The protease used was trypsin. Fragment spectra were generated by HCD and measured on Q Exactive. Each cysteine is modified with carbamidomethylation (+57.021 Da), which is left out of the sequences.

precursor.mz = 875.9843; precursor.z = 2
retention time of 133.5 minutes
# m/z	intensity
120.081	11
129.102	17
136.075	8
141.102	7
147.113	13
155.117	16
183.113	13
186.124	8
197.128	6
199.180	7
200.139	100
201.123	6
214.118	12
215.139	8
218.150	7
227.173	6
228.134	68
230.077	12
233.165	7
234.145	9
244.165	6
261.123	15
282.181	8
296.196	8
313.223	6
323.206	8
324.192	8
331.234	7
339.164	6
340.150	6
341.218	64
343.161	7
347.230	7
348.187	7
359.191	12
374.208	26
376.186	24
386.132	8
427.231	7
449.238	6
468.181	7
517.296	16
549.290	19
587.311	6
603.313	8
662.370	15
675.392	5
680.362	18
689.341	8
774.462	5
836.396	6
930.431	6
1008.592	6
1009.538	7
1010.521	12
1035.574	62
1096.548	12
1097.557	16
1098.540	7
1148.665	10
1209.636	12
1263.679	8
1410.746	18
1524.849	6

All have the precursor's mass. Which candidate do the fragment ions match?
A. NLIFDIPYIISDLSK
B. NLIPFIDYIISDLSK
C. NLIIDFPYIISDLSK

A, which is NLIFDIPYIISDLSK.

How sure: almost certain
Identified fragments:
ion	m/z
imm. F	120.081
y1-H2O	129.102
imm. Y	136.075
y1	147.113
internal IS-H2O	183.113
a2	200.139
internal IS	201.123
b2	228.134
y2	234.145
internal PY	261.123
a3	313.223
b3-H2O	323.206
b3-NH3	324.192
b3	341.218
y3	347.230
internal IPY	374.208
internal IFD	376.186
y5	549.290
b5	603.313
y6	662.370
y9	1035.574
y10	1148.665
y11	1263.679
y12	1410.746